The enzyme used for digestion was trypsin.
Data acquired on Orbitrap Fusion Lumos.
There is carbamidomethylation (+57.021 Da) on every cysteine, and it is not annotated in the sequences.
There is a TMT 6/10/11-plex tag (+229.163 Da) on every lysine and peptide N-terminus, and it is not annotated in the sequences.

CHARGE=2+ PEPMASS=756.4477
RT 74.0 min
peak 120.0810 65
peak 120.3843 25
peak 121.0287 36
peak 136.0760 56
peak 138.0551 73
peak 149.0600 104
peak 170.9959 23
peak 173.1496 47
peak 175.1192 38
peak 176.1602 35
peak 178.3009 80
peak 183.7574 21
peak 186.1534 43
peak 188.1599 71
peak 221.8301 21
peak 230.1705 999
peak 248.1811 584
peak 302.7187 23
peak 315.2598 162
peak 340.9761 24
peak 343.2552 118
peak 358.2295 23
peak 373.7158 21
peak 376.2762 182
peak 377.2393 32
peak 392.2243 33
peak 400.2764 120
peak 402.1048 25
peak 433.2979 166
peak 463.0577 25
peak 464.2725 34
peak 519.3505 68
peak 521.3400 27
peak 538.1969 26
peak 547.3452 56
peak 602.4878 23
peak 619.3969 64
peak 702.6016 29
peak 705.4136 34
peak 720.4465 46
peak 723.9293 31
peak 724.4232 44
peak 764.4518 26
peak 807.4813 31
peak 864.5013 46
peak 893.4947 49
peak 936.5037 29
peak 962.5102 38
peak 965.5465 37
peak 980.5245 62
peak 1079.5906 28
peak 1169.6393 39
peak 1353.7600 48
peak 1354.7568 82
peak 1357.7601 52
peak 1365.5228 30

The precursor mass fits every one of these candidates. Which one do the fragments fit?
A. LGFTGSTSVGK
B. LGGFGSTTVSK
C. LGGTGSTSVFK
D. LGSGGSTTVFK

Which one? A, LGFTGSTSVGK.

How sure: near certain
Assigned peaks: 120.0810 is imm. F, 230.1705 is whole tag, 315.2598 is a1+, 343.2552 is b1+, 376.2762 is y1+, 400.2764 is b2+, 433.2979 is y2+, 519.3505 is a3+, 547.3452 is b3+, 619.3969 is y4+, 705.4136 is b5+, 720.4465 is y5+, 807.4813 is y6+, 864.5013 is y7+, 893.4947 is b7+, 962.5102 is b8-H2O+, 965.5465 is y8+, 980.5245 is b8+, 1079.5906 is b9+, 1169.6393 is y10+